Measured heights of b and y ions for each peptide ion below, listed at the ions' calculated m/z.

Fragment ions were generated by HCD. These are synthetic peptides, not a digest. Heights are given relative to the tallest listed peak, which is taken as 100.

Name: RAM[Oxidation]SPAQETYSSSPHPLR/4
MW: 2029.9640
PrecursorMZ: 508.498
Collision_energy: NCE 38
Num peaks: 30
175.1190 24 y1
188.0941 9 b3²⁺
207.1273 9 y5³⁺
228.1455 5 b2
231.6101 5 b4²⁺
261.6610 11 y4²⁺
280.1365 12 b5²⁺
288.2030 4 y2
310.1874 19 y5²⁺
315.6550 6 b6²⁺
353.7034 5 y6²⁺
375.1809 15 b3
379.6843 2 b7²⁺
385.2558 84 y3
397.2194 5 y7²⁺
440.7354 20 y8²⁺
444.2056 28 b8²⁺
462.2129 100 b4
522.2671 3 y9²⁺
522.3147 12 y4
572.7909 3 y10²⁺
619.3674 64 y5
630.3028 54 b6
706.3995 25 y6
758.3614 15 b7
793.4315 33 y7
880.4636 59 y8
887.4040 4 b8
1043.5269 12 y9
1144.5746 6 y10

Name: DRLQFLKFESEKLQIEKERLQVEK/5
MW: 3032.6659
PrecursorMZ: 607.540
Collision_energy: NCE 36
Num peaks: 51
147.1128 100 y1
257.1426 17 b4²⁺
272.1353 18 b2
276.1554 28 y2
330.6768 8 b5²⁺
375.2238 14 y3
385.2194 19 b3
386.7374 5 y6²⁺
451.2664 6 b7²⁺
503.2824 5 y4
504.9630 9 y12³⁺
507.9402 2 b12³⁺
513.2780 92 b4
515.3062 26 y8²⁺
524.8005 25 b8²⁺
545.6349 13 b13³⁺
547.6613 6 y13³⁺
579.8275 29 y9²⁺
588.3210 6 b14³⁺
589.3218 16 b9²⁺
590.6755 2 y14³⁺
616.3665 5 y5
619.6862 24 y15³⁺
626.0157 2 b15³⁺
632.8379 6 b10²⁺
636.3695 42 y10²⁺
660.3464 88 b5
662.7004 17 y16³⁺
669.0300 2 b16³⁺
697.3591 13 b11²⁺
700.3988 31 y11²⁺
711.7283 39 b17³⁺
754.4215 20 y18³⁺
756.9409 25 y12²⁺
761.4066 19 b12²⁺
772.4676 5 y6
773.4304 81 b6
806.7762 2 b19³⁺
817.9487 5 b13²⁺
820.9883 9 y13²⁺
844.4709 4 b20³⁺
885.5096 5 y14²⁺
887.1570 4 b21³⁺
901.5254 27 b7
921.5199 4 y22³⁺
929.0256 15 y15²⁺
993.5469 9 y16²⁺
1003.0413 4 b16²⁺
1029.6051 5 y8
1067.0887 6 b17²⁺
1158.6477 2 y9

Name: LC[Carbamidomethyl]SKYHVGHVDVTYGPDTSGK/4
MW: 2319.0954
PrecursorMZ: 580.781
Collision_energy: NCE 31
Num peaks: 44
147.1128 5 y1
204.1343 8 y2
274.1220 19 b2
291.1663 14 y3
302.6505 46 y6²⁺
331.1612 19 y7²⁺
361.1540 2 b3
392.2140 24 y4
395.1892 2 b6²⁺
412.6929 7 y8²⁺
432.8766 44 b11³⁺
463.2167 2 y9²⁺
465.8994 5 b12³⁺
499.5820 9 b13³⁺
507.2409 28 y5
512.7509 5 y10²⁺
541.7637 15 b9²⁺
591.2979 15 b10²⁺
604.2937 66 y6
605.2945 17 b16³⁺
611.2918 2 y17³⁺
648.8113 74 b11²⁺
652.3123 3 b5
661.3151 100 y7
677.3194 3 b18³⁺
683.0009 2 y19³⁺
698.3455 36 b12²⁺
716.8388 1 y14²⁺
736.3444 6 y20³⁺
748.8694 33 b13²⁺
789.3712 5 b6
824.3785 44 y8
830.4011 4 b14²⁺
834.9025 1 y16²⁺
858.9117 6 b15²⁺
888.4396 6 b7
907.4382 2 b16²⁺
925.4261 12 y9
945.4611 2 b8
1024.4945 5 y10
1082.5200 2 b9
1139.5215 3 y11
1181.5884 1 b10
1296.6154 1 b11

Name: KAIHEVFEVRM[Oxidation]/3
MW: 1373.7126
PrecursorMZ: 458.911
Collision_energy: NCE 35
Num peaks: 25
166.0532 21 y1
200.1394 3 b2
225.6448 37 b4²⁺
290.1661 95 b5²⁺
313.2234 11 b3
322.1544 14 y2
339.7003 28 b6²⁺
349.1705 17 y5²⁺
413.2345 5 b7²⁺
421.2228 84 y3
450.2823 70 b4
477.7558 4 b8²⁺
527.2900 2 b9²⁺
531.7555 41 y8²⁺
550.2654 80 y4
579.3250 43 b5
588.2975 4 y9²⁺
623.8161 13 y10²⁺
678.3933 12 b6
697.3338 100 y5
796.4022 26 y6
825.4617 1 b7
925.4448 13 y7
954.5043 2 b8
1062.5037 1 y8

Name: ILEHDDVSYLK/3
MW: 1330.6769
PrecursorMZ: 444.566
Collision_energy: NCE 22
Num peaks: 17
147.1128 5 y1
227.1754 9 b2
247.1421 1 b4²⁺
255.6497 2 y4²⁺
260.1969 2 y2
304.6556 2 b5²⁺
362.1690 4 b6²⁺
423.2602 2 y3
488.7404 20 y8²⁺
510.2922 11 y4
553.2617 48 y9²⁺
609.3607 3 y5
609.8037 100 y10²⁺
723.3308 3 b6
724.3876 2 y6
839.4146 3 y7
976.4734 1 y8

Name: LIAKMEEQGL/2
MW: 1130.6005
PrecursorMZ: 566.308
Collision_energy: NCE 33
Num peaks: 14
132.1019 71 y1
189.1234 58 y2
227.1754 55 b2
298.2125 7 b3
317.1819 6 y3
557.3480 7 b5
686.3906 16 b6
706.3076 5 y6
815.4332 24 b7
834.4026 18 y7
905.4397 100 y8
943.4918 9 b8
1000.5132 11 b9
1018.5237 11 y9

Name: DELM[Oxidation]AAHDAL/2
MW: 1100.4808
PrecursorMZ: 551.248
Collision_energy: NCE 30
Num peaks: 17
132.1019 17 y1
203.1390 4 y2
245.0768 100 b2
318.1660 3 y3
358.1609 22 b3
372.6709 6 y7²⁺
429.2129 34 y8²⁺
450.1818 12 b8²⁺
455.2249 27 y4
505.1963 9 b4
526.2620 18 y5
576.2334 2 b5
597.2991 45 y6
744.3345 61 y7
857.4186 38 y8
899.3564 9 b8
970.3935 15 b9

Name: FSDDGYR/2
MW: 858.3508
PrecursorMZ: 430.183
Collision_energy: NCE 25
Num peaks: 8
175.1190 5 y1
235.1077 29 b2
338.1823 1 y2
350.1347 3 b3
395.2037 23 y3
510.2307 43 y4
625.2576 97 y5
712.2897 100 y6

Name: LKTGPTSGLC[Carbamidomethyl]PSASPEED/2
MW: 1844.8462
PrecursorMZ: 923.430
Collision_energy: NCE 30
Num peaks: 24
134.0448 6 y1
242.1863 6 b2
263.0874 8 y2
343.2340 2 b3
392.1300 4 y3
400.2554 1 b4
489.1827 100 y4
576.2148 25 y5
598.3559 2 b6
600.3081 1 b12²⁺
647.2519 1 y6
679.3427 2 b14²⁺
685.3879 4 b7
742.4094 2 b8
792.3903 2 b16²⁺
831.3367 20 y8
855.4935 9 b9
991.3673 5 y9
1015.5241 18 b10
1112.5769 1 b11
1199.6089 4 b12
1270.6460 12 b13
1357.6780 28 b14
1583.7734 1 b16

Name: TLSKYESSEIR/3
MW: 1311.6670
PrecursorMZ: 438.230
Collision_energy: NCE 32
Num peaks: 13
175.1190 38 y1
215.1390 22 b2
288.2030 35 y2
417.2456 7 y3
504.2776 17 y4
506.2589 12 y8²⁺
549.7749 16 y9²⁺
591.3097 46 y5
606.3170 5 y10²⁺
720.3522 45 y6
722.3719 3 b6
883.4156 100 y7
1011.5106 3 y8

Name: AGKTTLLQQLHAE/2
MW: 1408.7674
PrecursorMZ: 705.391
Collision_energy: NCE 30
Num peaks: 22
148.0604 32 y1
219.0975 8 y2
257.1608 50 b3
356.1565 100 y3
358.2085 75 b4
459.2562 29 b5
469.2405 30 y4
572.3402 48 b6
596.3458 60 b11²⁺
597.2991 38 y5
631.8644 34 b12²⁺
641.3617 33 y11²⁺
669.8724 19 y12²⁺
685.4243 39 b7
725.3577 57 y6
813.4828 15 b8
838.4418 99 y7
941.5414 9 b9
951.5258 56 y8
1052.5735 68 y9
1054.6255 23 b10
1153.6212 84 y10

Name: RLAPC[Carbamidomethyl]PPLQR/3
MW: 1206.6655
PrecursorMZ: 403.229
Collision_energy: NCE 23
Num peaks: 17
175.1190 3 y1
219.6448 4 b4²⁺
257.1608 3 y4²⁺
270.1924 3 b2
299.6601 7 b5²⁺
303.1775 4 y2
305.6872 65 y5²⁺
341.2296 52 b3
348.1865 1 b6²⁺
385.7025 2 y6²⁺
416.2616 4 y3
434.2289 2 y7²⁺
438.2823 8 b4
513.3143 52 y4
598.3130 47 b5
610.3671 100 y5
770.3978 1 y6

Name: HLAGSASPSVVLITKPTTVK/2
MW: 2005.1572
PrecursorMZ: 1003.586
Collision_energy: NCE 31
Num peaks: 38
147.1128 2 y1
246.1812 1 y2
251.1503 100 b2
322.1874 15 b3
347.2289 4 y3
379.2088 8 b4
454.2352 2 b10²⁺
466.2408 9 b5
503.7694 5 b11²⁺
537.2780 17 b6
545.3293 57 y5
560.3115 2 b12²⁺
624.3100 32 b7
673.4243 12 y6
691.9345 4 y13²⁺
735.4505 1 y14²⁺
774.4720 21 y7
808.3948 3 b9
878.5144 8 y18²⁺
887.5560 11 y8
907.4632 10 b10
930.5331 2 b19²⁺
935.0564 3 y19²⁺
1000.6401 12 y9
1006.5316 17 b11
1099.7085 11 y10
1119.6157 15 b12
1198.7770 2 y11
1232.6997 18 b13
1285.8090 2 y12
1333.7474 6 b14
1382.8617 33 y13
1461.8424 8 b15
1469.8938 14 y14
1540.9309 7 y15
1627.9629 4 y16
1684.9844 13 y17
1756.0215 29 y18

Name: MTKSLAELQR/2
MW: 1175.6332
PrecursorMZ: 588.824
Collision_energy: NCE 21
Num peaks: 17
175.1190 15 y1
233.0954 19 b2
303.1775 4 y2
361.1904 21 b3
416.2616 18 y3
448.2224 8 b4
472.7798 100 y8²⁺
523.3036 34 y9²⁺
545.3042 24 y4
561.3065 19 b5
616.3413 59 y5
632.3436 8 b6
729.4254 32 y6
761.3862 7 b7
816.4574 99 y7
944.5524 23 y8
1002.5289 8 b9